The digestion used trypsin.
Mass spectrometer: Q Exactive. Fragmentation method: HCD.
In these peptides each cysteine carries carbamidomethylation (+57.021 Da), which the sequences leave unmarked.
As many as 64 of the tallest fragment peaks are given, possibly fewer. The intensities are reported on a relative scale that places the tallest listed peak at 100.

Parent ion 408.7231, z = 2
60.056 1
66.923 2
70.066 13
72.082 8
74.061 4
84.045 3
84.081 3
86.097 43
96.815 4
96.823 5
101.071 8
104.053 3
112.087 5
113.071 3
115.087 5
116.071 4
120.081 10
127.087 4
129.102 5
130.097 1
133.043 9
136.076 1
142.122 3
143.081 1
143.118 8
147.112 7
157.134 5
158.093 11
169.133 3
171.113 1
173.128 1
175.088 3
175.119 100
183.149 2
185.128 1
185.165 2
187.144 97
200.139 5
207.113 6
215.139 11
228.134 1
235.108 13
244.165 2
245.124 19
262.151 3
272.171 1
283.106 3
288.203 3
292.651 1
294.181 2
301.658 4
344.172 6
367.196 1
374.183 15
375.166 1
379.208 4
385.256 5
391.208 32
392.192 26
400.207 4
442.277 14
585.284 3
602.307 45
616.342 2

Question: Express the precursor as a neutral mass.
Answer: Result 815.432 Da; calc: (m/z − 1.00728) × 2.

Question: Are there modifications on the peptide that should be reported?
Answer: The answer is no.

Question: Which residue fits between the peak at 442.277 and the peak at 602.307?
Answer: That is a gap of 160.030, so it matches cysteine (C) with carbamidomethylation (residue mass 160.031).

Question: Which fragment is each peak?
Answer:
y1+ 175.119
a2+ 187.144
y5+ 602.307
imm. L/I 86.097
y4+ 442.277
imm. P 70.066
y1-NH3+ 158.093
b2+ 215.139
imm. C(cam) 133.043
imm. R-NH3 112.087
y3+ 385.256
a1+ 74.061
y5++ 301.658
p-NH3++ 400.207
y5-NH3+ 585.284
y2+ 288.203
b3+ 375.166

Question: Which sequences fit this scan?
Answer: TICGPLR
Certainty: highly likely, 95%
Other possibilities: none in contention

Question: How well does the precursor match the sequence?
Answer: The computed m/z is 408.7235; the error is therefore -0.9 ppm.

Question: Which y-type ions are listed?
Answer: y1, y2, y3, y4 and y5.

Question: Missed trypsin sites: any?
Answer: No missed cleavages.

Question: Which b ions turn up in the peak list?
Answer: b2 and b3.